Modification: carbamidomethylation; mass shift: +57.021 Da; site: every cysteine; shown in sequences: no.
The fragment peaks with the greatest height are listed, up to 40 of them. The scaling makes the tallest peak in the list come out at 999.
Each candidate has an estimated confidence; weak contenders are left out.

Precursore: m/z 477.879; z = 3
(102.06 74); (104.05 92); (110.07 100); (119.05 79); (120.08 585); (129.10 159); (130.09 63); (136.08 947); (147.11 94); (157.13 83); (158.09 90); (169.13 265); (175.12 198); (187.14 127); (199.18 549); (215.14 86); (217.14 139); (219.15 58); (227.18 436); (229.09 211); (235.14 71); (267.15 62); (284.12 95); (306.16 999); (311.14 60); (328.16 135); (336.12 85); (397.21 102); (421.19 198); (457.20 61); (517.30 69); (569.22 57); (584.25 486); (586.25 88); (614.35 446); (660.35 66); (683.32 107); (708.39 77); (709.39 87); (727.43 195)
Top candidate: NNVEEYVYDMR, probability 0.99
Formula: C61H90N16O22S; Theoretical neutral mass: 1430.6136 Da; Cleavages seen: 9 of 10; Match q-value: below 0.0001; Protein match: Heat shock protein 4b (hspa4b, A0A8C4DUU6); Species: Dicentrarchus labrax; Order not fixed by the main ion series: none
Peaks accounted for:
- 306.16: y2
- 136.08: imm(Y)
- 584.25: y4
- 229.09: b2
- 421.19: y3
- 175.12: y1
- 328.16: b3
- 683.32: y5
- 104.05: imm(M)
- 158.09: y1-17
- 586.25: b5
- 102.06: imm(E)
- 457.20: b4
- 311.14: b3-17
- 569.22: b5-17

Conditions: Species of origin: Dicentrarchus labrax. Cleaved with trypsin. MS instrument: Q Exactive.